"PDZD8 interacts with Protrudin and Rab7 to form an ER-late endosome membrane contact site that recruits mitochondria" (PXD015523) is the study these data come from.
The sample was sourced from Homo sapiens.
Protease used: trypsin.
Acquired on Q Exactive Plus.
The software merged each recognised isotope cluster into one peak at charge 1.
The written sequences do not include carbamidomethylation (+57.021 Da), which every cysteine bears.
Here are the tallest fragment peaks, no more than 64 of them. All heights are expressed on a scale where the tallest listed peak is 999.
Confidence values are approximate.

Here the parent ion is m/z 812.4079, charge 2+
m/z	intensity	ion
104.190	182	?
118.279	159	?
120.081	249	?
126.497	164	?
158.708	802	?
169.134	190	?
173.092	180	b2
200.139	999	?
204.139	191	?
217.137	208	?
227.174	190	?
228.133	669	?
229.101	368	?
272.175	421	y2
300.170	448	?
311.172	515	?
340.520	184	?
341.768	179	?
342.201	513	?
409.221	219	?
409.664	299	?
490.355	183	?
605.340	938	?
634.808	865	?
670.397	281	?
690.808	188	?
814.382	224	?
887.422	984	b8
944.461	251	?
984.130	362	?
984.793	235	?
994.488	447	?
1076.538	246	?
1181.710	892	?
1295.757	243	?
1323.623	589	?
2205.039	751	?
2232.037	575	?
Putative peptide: TAQVSDERKSYSPR
Chance of being right: 60%
Neutral mass: 1622.801 Da